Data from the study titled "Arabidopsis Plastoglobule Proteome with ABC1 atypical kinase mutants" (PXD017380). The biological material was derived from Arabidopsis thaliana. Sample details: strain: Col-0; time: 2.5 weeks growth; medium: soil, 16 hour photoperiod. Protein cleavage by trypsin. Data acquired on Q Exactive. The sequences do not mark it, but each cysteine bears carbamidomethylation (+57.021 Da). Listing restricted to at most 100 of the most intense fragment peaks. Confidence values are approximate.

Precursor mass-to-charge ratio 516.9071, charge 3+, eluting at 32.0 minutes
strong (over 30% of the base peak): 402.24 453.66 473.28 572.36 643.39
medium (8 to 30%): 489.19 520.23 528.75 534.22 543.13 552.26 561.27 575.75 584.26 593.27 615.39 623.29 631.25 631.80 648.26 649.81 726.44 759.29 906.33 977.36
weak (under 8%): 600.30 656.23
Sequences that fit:
#1 SYLENQM(ox)AVALGGR + an aluminium ion in place of three protons (+23.958 Da) (site open) | highly likely
Neutral mass: 1547.699 Da
Ion assignments: y5 (473.28) | y7 (643.39) | y4 (402.24) | y6 (572.36) | b6 (759.29) | y11^2+ (593.27) | b8 (977.36) | y11-H2O^2+ (584.26) | y12^2+ (649.81) | b7 (906.33) | y11-CH4SO^2+ (561.27)